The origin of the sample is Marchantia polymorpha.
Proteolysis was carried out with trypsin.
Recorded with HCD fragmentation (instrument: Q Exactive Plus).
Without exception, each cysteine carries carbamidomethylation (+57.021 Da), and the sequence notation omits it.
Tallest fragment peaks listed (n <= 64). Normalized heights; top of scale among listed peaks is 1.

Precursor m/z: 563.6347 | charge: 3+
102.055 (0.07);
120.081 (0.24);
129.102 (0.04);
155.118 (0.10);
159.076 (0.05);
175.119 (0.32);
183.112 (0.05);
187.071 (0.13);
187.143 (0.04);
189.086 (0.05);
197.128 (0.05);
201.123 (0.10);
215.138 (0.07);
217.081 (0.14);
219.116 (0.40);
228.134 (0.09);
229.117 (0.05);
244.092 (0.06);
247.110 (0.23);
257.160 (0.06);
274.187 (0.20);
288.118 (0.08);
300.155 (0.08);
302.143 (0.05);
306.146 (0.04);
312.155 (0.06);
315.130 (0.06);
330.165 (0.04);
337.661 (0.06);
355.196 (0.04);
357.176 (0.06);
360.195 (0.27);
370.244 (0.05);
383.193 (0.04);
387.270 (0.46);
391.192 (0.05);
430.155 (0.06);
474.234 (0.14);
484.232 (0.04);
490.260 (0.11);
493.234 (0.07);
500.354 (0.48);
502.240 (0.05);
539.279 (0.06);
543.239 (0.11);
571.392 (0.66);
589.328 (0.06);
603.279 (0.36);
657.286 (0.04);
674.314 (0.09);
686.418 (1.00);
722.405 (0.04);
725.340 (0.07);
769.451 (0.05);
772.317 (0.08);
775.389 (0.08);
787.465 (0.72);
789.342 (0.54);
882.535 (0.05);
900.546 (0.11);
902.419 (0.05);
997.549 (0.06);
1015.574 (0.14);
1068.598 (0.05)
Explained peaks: 175.12: y_1 | 274.19: y_2 | 387.27: y_3 | 500.35: y_4 | 571.39: y_5 | 686.42: y_6 | 787.47: y_7 | 900.55: y_8 | 1015.57: y_9 | 247.11: b_2 | 360.20: b_3 | 474.23: b_4 | 603.28: b_5 | 674.31: b_6 | 789.34: b_7 | 902.42: b_8 | 257.16: y_2-NH3 | 370.24: y_3-NH3 | 769.45: y_7-H2O | 882.54: y_8-H2O | 1068.60: y_10-H2O | 183.11: b_2-CH4SO | 539.28: b_5-CH4SO | 657.29: b_6-NH3 | 725.34: b_7-CH4SO | 772.32: b_7-NH3 | 219.12: a_2 | 159.08: internal AD-CO | 187.07: internal AD | 187.14: internal LT-CO | 189.09: internal TD-CO | 197.13: internal LT-H2O | 201.12: internal DL-CO | 215.14: internal LT | 217.08: internal TD | 228.13: internal LN | 229.12: internal DL | 244.09: internal NE | 288.12: internal TDA | 300.16: internal ADL | 312.16: internal DLT-H2O | 315.13: internal NEA | 330.17: internal DLT | 357.18: internal LNE | 430.16: internal NEAD | 102.06: imm(E)
Likeliest peptide: M[+15.9949]VLNEADLTDALLVR (secure)
Modified residues: oxidation on M1
Chemical formula: C72H125N19O25S
Monoisotopic mass: 1687.8815 Da
Precursor error: +0.5 ppm
Intensity explained: 86%
Backbone bonds with an ion: 13 of 14
Protein match: Thylakoid lumenal protein TL20.3, chloroplastic (MARPO_0083s0077, A0A2R6WJW6)
Order taken from the database: M1-V2